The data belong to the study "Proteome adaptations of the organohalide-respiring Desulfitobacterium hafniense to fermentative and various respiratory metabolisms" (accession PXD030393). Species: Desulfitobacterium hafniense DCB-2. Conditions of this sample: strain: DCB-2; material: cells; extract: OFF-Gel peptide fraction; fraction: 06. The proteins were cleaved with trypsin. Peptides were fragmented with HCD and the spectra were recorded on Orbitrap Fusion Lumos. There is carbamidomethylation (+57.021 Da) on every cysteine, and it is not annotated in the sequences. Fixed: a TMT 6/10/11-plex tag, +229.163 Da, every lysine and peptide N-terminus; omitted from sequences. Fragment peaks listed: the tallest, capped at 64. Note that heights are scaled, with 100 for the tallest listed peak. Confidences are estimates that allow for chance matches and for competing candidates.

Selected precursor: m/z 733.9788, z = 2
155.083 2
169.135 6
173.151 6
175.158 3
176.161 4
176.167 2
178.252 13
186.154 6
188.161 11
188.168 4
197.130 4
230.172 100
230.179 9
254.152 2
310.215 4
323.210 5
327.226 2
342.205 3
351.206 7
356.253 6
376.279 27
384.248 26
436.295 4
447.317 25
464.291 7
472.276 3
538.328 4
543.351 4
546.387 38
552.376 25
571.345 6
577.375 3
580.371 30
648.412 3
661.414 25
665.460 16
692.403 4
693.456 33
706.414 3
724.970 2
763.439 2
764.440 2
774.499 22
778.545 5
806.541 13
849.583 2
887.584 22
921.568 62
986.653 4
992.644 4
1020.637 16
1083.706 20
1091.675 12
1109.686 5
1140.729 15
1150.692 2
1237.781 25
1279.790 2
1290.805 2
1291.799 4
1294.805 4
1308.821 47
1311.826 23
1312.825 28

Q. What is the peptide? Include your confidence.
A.
  PGPVLIDVAK [very high]

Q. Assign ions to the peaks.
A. 376.279 -> y1; 447.317 -> y2; 546.387 -> y3; 661.414 -> y4; 774.499 -> y5; 887.584 -> y6; 986.653 -> y7; 1083.706 -> y8; 1140.729 -> y9; 327.226 -> b1; 384.248 -> b2; 580.371 -> b4; 693.456 -> b5; 806.541 -> b6; 921.568 -> b7; 1020.637 -> b8; 1091.675 -> b9; 356.253 -> a2; 552.376 -> a4; 665.460 -> a5; 778.545 -> a6; 992.644 -> a8; 724.970 -> precursor-H2O^2; 155.083 -> GP internal; 169.135 -> PV-CO internal; 197.130 -> PV internal; 254.152 -> GPV internal; 310.215 -> PVL internal; 342.205 -> LID internal; 538.328 -> PVLID internal; 230.172 -> whole tag

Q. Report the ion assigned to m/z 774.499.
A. m/z 774.499, ion y5, the last 5 residues (IDVAK), charge 1+.